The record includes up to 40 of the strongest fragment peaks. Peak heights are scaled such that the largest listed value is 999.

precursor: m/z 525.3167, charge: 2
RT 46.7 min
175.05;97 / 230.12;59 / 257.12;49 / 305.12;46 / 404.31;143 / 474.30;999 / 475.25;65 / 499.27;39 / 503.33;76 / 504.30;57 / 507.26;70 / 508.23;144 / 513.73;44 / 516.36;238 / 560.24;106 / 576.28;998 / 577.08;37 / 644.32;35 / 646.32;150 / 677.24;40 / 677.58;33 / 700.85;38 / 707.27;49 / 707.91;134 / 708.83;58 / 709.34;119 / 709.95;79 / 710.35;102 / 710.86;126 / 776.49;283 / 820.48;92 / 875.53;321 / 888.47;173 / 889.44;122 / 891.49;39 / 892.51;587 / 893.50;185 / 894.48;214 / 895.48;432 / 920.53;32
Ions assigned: y1 (175.05), y4 (474.30), y6 (646.32), b1 (404.31), b3 (576.28), b4 (677.24), b5 (776.49), b6 (875.53), y2-NH3 (257.12), precursor-H2O(2+) (516.36), y4 isotope (475.25)
Call: (+304.21)-VGDTVVR (prob. 0.95)
Modifications: a TMTpro tag on the N-terminus
Molecular formula: C39[13C]7H81N11[15N]2O14
Calculated mass: 1048.6201 Da
Explained intensity: 50%
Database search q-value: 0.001
From protein: MutT-like protein (KY5_2559c, A0A291Q7V8)

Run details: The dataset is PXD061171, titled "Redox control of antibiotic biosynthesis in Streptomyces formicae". Sampled organism(s): Streptomyces formicae. Conditions of this sample: material: whole-cell biomass; medium: SFM agar; time: 5 days growth. For digestion, trypsin was used. The mass spectrometer used was Orbitrap Eclipse, with CID as the fragmentation method. Low-resolution MS/MS; allow 0.5 m/z on fragment masses.